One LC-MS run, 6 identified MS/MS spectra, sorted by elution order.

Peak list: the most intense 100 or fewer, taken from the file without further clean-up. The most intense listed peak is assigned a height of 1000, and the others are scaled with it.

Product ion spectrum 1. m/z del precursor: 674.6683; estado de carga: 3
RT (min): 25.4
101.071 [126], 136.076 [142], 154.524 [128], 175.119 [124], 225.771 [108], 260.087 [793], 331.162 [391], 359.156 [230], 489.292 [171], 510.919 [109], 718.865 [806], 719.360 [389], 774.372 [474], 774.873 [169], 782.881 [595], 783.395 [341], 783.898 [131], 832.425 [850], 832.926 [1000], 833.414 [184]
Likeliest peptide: SGDVVQGSYSLVEPDGTRR (high)
Interpreted peaks: [(175.119, "y1 +R"), (489.292, "y4 +GTR"), (718.865, "y13²⁺"), (782.881, "y14²⁺ +Q"), (832.425, "y15²⁺ +V"), (260.087, "b3 +SGD"), (359.156, "b4 +V"), (774.372, "y14-NH3²⁺"), (331.162, "a4"), (101.071, "imm(Q)"), (136.076, "imm(Y)"), (719.360, "y13²⁺+i"), (774.873, "y14-NH3²⁺+i"), (832.926, "y15²⁺+i")]

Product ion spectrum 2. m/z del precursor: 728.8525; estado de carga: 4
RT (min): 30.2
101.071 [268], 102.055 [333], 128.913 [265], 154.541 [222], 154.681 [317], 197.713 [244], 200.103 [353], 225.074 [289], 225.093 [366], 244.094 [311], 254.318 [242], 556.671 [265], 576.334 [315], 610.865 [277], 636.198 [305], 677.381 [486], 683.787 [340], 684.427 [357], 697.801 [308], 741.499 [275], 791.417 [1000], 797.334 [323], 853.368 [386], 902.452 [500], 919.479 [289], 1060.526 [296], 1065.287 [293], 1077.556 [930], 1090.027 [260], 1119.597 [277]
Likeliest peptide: QAEQELSDAHEQLNELSAQNTSISAAK (high)
Interpreted peaks: [(576.334, "y6"), (677.381, "y7 +T"), (791.417, "y8 +N"), (919.479, "y9 +Q"), (1077.556, "y11 +SA"), (902.452, "y17²⁺"), (200.103, "b2 +QA"), (683.787, "b12²⁺"), (1060.526, "y11-NH3"), (853.368, "b15-NH3²⁺"), (101.071, "a1"), (244.094, "NE internal"), (102.055, "imm(E)")]

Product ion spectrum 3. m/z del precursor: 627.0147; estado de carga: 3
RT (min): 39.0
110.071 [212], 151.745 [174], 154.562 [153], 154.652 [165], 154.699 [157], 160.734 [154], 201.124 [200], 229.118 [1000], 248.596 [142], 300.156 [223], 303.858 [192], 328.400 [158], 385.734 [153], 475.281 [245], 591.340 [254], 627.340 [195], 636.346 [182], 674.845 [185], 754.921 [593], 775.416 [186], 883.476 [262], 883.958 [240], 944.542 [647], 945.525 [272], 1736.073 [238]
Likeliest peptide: IDAAGSLAHVAVAVEGASLK (high)
Interpreted peaks: [(475.281, "y5"), (944.542, "y10"), (754.921, "y16²⁺"), (883.476, "y19²⁺ +DAA"), (229.118, "b2 +ID"), (300.156, "b3 +A"), (201.124, "a2"), (110.071, "imm(H)")]

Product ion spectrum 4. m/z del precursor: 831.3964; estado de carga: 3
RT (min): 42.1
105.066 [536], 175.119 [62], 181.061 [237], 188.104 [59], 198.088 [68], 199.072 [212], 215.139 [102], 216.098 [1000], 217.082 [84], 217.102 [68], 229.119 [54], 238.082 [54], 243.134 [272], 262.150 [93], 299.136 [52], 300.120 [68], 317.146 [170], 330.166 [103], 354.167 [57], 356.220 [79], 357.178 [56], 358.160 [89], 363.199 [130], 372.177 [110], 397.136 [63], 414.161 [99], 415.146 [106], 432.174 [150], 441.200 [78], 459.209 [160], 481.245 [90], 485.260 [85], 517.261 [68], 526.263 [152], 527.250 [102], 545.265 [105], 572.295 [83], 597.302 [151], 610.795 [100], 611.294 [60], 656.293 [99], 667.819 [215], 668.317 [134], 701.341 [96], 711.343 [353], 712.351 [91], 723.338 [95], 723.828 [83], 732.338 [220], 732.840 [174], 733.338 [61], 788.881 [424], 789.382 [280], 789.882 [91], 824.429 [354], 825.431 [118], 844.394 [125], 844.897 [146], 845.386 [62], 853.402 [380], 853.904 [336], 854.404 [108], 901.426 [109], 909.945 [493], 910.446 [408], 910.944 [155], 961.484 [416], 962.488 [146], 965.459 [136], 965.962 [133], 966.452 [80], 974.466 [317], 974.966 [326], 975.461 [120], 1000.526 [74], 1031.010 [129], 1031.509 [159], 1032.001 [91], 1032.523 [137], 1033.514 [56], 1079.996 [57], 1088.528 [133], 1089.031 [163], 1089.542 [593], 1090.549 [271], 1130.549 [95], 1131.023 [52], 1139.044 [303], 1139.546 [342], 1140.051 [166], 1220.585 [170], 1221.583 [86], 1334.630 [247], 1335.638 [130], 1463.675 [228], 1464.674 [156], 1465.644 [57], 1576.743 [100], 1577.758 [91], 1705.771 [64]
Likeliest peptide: SQTDLELEIENMGAHLNAYTSR (very high)
Interpreted peaks: [(175.119, "y1 +R"), (262.150, "y2 +S"), (363.199, "y3 +T"), (526.263, "y4 +Y"), (597.302, "y5 +A"), (711.343, "y6 +N"), (824.429, "y7 +L"), (961.484, "y8 +H"), (481.245, "y8²⁺"), (1089.542, "y10 +GA"), (1220.585, "y11 +M"), (610.795, "y11²⁺"), (1334.630, "y12 +N"), (667.819, "y12²⁺"), (1463.675, "y13 +E"), (732.338, "y13²⁺"), (1576.743, "y14 +I"), (788.881, "y14²⁺"), (853.402, "y15²⁺ +E"), (909.945, "y16²⁺ +L"), (974.466, "y17²⁺ +E"), (1031.010, "y18²⁺ +L"), (1088.528, "y19²⁺ +D"), (1139.044, "y20²⁺ +T"), (216.098, "b2 +SQ"), (317.146, "b3 +T"), (432.174, "b4 +D"), (723.338, "y13-H2O²⁺"), (723.828, "y13-NH3²⁺"), (844.394, "y15-H2O²⁺"), (844.897, "y15-NH3²⁺"), (901.426, "y16-NH3²⁺"), (965.459, "y17-H2O²⁺"), (1079.996, "y19-NH3²⁺"), (198.088, "b2-H2O"), (199.072, "b2-NH3"), (299.136, "b3-H2O"), (300.120, "b3-NH3"), (414.161, "b4-H2O"), (415.146, "b4-NH3"), (527.250, "b5-H2O"), (656.293, "b6-H2O"), (188.104, "a2"), (215.139, "LE-CO internal"), (217.082, "TD internal"), (229.119, "DL internal"), (243.134, "LE internal"), (330.166, "TDL internal"), (354.167, "ELE-H2O internal"), (356.220, "LEL internal"), (357.178, "IEN internal"), (358.160, "DLE internal"), (372.177, "ELE internal"), (459.209, "TDLE internal"), (485.260, "LELE internal"), (217.102, "b2+i"), (611.294, "y11²⁺+i"), (668.317, "y12²⁺+i"), (712.351, "y6+i"), (732.840, "y13²⁺+i"), (733.338, "y13²⁺+2i"), (789.382, "y14²⁺+i"), (789.882, "y14²⁺+2i"), (825.431, "y7+i"), (853.904, "y15²⁺+i"), (854.404, "y15²⁺+2i"), (910.446, "y16²⁺+i"), (910.944, "y16²⁺+2i"), (962.488, "y8+i"), (965.962, "y17-H2O²⁺+i"), (974.966, "y17²⁺+i"), (975.461, "y17²⁺+2i"), (1031.509, "y18²⁺+i"), (1089.031, "y19²⁺+i"), (1090.549, "y10+i"), (1139.546, "y20²⁺+i"), (1140.051, "y20²⁺+2i"), (1221.583, "y11+i"), (1335.638, "y12+i"), (1464.674, "y13+i"), (1577.758, "y14+i")]

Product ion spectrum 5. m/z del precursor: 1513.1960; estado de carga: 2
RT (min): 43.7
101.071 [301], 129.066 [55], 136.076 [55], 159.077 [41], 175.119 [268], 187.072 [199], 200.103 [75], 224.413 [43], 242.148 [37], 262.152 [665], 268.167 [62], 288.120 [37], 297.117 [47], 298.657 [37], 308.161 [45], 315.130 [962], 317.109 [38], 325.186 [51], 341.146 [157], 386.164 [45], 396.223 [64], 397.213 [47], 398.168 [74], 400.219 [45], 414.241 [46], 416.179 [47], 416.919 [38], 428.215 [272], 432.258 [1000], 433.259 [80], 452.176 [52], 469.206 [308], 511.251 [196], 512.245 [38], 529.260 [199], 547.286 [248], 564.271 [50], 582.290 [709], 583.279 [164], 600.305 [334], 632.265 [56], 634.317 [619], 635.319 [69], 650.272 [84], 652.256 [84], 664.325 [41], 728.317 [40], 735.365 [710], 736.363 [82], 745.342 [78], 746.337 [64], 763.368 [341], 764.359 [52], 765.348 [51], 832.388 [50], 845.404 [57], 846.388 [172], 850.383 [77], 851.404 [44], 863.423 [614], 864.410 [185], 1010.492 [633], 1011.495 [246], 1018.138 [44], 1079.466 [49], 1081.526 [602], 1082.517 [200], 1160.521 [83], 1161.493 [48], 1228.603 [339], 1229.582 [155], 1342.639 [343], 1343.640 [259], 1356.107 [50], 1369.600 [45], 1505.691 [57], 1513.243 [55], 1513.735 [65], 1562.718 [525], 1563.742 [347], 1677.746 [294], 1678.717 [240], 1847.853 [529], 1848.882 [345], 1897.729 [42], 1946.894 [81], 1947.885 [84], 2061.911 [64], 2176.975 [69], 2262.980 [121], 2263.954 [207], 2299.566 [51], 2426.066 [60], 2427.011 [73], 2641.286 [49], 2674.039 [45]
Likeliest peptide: DAQITAYSNDVGLDGYNFAFQTSDGISR (very high)
Interpreted peaks: [(175.119, "y1 +R"), (262.152, "y2 +S"), (432.258, "y4 +GI"), (547.286, "y5 +D"), (634.317, "y6 +S"), (735.365, "y7 +T"), (863.423, "y8 +Q"), (1010.492, "y9 +F"), (1081.526, "y10 +A"), (1228.603, "y11 +F"), (1342.639, "y12 +N"), (1505.691, "y13 +Y"), (1562.718, "y14 +G"), (1677.746, "y15 +D"), (1847.853, "y17 +GL"), (1946.894, "y18 +V"), (2061.911, "y19 +D"), (2426.066, "y22 +YSN"), (1356.107, "y25²⁺ +ITA"), (187.072, "b2 +DA"), (315.130, "b3 +Q"), (428.215, "b4 +I"), (529.260, "b5 +T"), (600.305, "b6 +A"), (763.368, "b7 +Y"), (850.383, "b8 +S"), (1079.466, "b10 +ND"), (414.241, "y4-H2O"), (845.404, "y8-H2O"), (846.388, "y8-NH3"), (297.117, "b3-H2O"), (511.251, "b5-H2O"), (512.245, "b5-NH3"), (582.290, "b6-H2O"), (583.279, "b6-NH3"), (745.342, "b7-H2O"), (832.388, "b8-H2O"), (1160.521, "b11-H2O"), (1161.493, "b11-NH3"), (159.077, "a2"), (400.219, "a4"), (200.103, "AQ internal"), (242.148, "QI internal"), (317.109, "SND internal"), (416.179, "SNDV internal"), (101.071, "imm(Q)"), (136.076, "imm(Y)"), (433.259, "y4+i"), (635.319, "y6+i"), (736.363, "y7+i"), (1011.495, "y9+i"), (1343.640, "y12+i"), (1947.885, "y18+i")]

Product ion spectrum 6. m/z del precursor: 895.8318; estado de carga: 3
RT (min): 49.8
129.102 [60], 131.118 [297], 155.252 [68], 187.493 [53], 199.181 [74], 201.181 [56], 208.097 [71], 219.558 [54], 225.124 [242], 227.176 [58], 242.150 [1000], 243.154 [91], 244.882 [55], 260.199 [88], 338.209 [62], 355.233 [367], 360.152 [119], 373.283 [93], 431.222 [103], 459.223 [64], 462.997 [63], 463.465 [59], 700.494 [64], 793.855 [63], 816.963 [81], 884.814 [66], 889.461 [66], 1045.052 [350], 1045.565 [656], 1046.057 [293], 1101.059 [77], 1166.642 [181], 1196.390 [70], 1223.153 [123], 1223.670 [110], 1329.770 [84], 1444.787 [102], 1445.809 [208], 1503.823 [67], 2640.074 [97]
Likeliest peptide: LQLLEPFDVWDGKDLTDLTILIK (high)
Interpreted peaks: [(260.199, "y2 +IK"), (373.283, "y3 +L"), (700.494, "y6 +LTI"), (1329.770, "y12"), (1045.052, "y18²⁺"), (242.150, "b2 +LQ"), (355.233, "b3 +L"), (129.102, "y1-H2O"), (1101.059, "y19-NH3²⁺"), (225.124, "b2-NH3"), (338.209, "b3-NH3"), (1223.670, "b10-H2O"), (199.181, "LL-CO internal"), (227.176, "LL internal"), (360.152, "PFD internal"), (459.223, "PFDV internal"), (243.154, "b2+i")]

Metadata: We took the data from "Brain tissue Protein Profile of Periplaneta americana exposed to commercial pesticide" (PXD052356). Taxon: Periplaneta americana. Sample details: material: brain tissue; treatment: commercial pesticide (Laxman Rekha). The protein sample was treated with trypsin for digestion. Instrument: Q Exactive; fragmentation: HCD.